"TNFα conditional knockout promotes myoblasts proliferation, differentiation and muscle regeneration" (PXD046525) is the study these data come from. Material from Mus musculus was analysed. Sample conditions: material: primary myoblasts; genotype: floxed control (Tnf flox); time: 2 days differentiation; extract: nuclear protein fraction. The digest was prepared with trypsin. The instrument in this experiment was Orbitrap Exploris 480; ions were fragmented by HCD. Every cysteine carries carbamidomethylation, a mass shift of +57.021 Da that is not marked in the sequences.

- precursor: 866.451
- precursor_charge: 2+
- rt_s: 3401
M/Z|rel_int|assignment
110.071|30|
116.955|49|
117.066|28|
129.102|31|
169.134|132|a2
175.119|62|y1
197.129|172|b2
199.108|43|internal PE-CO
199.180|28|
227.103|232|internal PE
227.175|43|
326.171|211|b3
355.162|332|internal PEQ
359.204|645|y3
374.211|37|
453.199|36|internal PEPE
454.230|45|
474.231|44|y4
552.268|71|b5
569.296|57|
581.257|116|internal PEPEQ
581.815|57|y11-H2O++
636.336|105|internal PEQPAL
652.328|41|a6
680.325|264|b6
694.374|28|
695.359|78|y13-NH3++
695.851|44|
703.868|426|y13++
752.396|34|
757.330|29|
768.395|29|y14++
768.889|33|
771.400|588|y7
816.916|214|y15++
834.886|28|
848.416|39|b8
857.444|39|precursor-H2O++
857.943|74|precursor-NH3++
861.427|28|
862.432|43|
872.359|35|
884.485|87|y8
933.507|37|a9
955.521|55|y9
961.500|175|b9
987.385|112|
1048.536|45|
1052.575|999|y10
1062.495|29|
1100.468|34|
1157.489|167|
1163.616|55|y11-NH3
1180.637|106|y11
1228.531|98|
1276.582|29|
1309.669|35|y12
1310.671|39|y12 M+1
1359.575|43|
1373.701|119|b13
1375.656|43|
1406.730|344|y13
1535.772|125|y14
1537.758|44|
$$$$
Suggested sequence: VPEPEQPALPSLDPSR (0.99)
Molecular formula: C76H122N20O26 | Monoisotopic mass: 1730.8839 Da | Explained intensity: 83% | Cleavages seen: 12 of 15 | Protein match: Protein phosphatase 1 regulatory subunit 12C (Ppp1r12c, Q3UMT1) | Taxon: Mus musculus | Measured neutral mass: 1730.887 Da | Order not shown by the fragments: P10-L12, P14-S15